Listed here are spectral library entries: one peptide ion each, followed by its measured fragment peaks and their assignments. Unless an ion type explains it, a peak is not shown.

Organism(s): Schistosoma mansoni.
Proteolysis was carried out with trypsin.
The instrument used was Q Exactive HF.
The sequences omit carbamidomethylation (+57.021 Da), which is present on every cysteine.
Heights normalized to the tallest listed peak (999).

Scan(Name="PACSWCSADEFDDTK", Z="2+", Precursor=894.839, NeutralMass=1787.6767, peaks={129.1009: (517, "y1-H2O"), 130.0856: (246, "y1-NH3"), 133.0425: (761, "immonium C(cam)"), 141.1017: (548, "a2"), 147.1121: (693, "y1"), 159.0916: (119, "immonium W"), 169.0967: (635, "b2"), 248.1597: (945, "y2"), 301.1327: (168, "a3"), 329.1277: (797, "b3"), 416.1603: (283, "b4"), 478.2126: (303, "y4"), 625.2814: (315, "y5"), 1027.4150: (878, "y9"), 1170.4216: (338, "y10-NH3"), 1187.4436: (999, "y10"), 1373.5122: (365, "y11"), 1442.5439: (357, "y12-H2O")})
Conf.: fairly high